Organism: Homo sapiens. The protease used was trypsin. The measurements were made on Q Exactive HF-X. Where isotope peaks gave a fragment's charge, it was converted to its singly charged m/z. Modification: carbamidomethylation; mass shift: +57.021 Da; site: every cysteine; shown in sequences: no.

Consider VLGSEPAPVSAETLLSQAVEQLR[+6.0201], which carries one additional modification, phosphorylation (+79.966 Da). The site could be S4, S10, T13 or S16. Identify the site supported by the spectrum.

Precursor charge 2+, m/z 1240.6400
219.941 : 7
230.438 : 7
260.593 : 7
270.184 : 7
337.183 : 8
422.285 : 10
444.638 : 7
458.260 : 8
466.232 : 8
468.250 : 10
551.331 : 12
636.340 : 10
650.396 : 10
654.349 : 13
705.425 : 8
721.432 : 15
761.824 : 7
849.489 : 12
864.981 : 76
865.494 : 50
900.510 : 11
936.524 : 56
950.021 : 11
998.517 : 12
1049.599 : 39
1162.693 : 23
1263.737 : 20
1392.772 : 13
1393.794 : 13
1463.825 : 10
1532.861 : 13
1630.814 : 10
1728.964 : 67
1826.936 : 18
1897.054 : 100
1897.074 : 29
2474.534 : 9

The site is S10: VLGSEPAPVS[+79.9663]AETLLSQAVEQLR[+6.0201]. Judged by y11 at 1263.737, y12 at 1392.772 and y13 at 1463.825, the fit is to S10 and not to T13. The modification must be on S10, not on S4, to fit b7 at 654.349, y14 at 1630.814 and y16 at 1826.936. y8 at 936.524, y9 at 1049.599 and y10 at 1162.693 can be explained by S10 but not by S16.

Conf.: 0.99
Labelled peaks: 1897.054 is y18-H3PO4, 864.981 is y16-H3PO4 2+, 1728.964 is y16-H3PO4, 936.524 is y8, 1049.599 is y9, 1162.693 is y10, 1263.737 is y11, 1826.936 is y16, 721.432 is y6, 1532.861 is y14-H3PO4, 1392.772 is y12, 654.349 is b7, 551.331 is y4, 849.489 is y7, 900.510 is y17-H3PO4 2+, 1630.814 is y14, 636.340 is b7-H2O, 650.396 is y5, 1463.825 is y13, 422.285 is y3, 468.250 is b5-H2O, 270.184 is b3